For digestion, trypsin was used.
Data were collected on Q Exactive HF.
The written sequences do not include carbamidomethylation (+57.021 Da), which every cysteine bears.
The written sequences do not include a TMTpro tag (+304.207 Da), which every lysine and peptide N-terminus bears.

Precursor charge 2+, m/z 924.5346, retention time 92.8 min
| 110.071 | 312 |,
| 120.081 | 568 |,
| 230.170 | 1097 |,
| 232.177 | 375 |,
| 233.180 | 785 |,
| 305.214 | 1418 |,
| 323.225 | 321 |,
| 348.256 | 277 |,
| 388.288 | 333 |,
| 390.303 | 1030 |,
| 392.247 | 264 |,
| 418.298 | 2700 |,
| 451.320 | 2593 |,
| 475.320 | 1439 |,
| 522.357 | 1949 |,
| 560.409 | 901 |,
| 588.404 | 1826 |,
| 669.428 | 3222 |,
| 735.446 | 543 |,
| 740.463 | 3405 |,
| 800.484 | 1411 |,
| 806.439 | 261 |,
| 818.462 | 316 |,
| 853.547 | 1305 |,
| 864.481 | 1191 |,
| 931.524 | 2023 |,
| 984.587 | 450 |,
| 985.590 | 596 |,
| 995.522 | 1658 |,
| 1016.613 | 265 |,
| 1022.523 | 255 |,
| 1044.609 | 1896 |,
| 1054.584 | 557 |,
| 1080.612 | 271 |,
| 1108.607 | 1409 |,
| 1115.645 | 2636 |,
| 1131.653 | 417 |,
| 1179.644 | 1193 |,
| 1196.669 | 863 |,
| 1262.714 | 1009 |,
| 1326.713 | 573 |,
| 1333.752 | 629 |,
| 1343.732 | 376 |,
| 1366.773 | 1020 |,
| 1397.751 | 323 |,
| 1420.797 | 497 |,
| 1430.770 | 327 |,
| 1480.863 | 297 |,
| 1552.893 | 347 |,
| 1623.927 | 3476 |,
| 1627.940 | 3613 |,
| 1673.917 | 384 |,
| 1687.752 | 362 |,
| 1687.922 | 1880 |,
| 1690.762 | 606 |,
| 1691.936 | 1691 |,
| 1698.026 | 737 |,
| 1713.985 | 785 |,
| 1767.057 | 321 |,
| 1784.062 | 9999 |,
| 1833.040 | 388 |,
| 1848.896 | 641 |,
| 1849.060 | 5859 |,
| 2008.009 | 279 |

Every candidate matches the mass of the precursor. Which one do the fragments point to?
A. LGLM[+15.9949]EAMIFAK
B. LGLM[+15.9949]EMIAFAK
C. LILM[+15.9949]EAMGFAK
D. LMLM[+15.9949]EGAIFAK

B. Ion types: b and y; matched: 13 for A, 17 for B, 8 for C and 10 for D.

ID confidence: secure, 99%
Matched peaks: 120.081 is imm(F) | 305.214 is whole tag | 390.303 is a1 | 418.298 is b1 | 451.320 is y1 | 475.320 is b2 | 522.357 is y2 | 560.409 is a3 | 588.404 is b3 | 669.428 is y3 | 735.446 is b4 | 740.463 is y4 | 800.484 is b5-64 | 853.547 is y5 | 864.481 is b5 | 931.524 is b6-64 | 984.587 is y6 | 995.522 is b6 | 1044.609 is b7-64 | 1080.612 is a7 | 1108.607 is b7 | 1115.645 is b8-64 | 1179.644 is b8 | 1196.669 is y8-64 | 1262.714 is b9-64 | 1326.713 is b9 | 1333.752 is b10-64 | 1366.773 is y10-64 | 1397.751 is b10 | 1430.770 is y10